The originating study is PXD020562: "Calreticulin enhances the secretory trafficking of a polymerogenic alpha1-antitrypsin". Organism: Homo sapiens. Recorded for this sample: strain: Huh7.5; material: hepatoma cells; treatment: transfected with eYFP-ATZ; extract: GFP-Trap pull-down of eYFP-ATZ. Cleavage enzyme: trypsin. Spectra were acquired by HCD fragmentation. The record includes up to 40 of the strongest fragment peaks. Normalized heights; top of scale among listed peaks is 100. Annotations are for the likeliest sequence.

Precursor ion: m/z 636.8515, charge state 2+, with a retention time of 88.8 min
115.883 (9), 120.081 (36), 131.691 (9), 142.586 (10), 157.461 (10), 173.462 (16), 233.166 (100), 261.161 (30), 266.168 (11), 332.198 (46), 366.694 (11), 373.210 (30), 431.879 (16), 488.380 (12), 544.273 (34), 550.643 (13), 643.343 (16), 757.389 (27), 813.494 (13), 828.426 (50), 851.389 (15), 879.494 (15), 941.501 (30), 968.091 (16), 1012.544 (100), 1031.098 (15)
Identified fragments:
immonium F 120.08
a2 233.17
b2 261.16
b3 332.20
y3 373.21
y5 544.27
y6 643.34
y7 757.39
y8 828.43
y9 941.50
y10 1012.54
Best hit: FIALANVGNPEK
Chance of being right: 99%
Mods: none
Formula: C58H93N15O17
Theoretical neutral mass: 1271.6874 Da
Precursor mass error: +0.8 ppm
Matched intensity: 72%
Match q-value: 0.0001
Precursor neutral mass: 1271.688 Da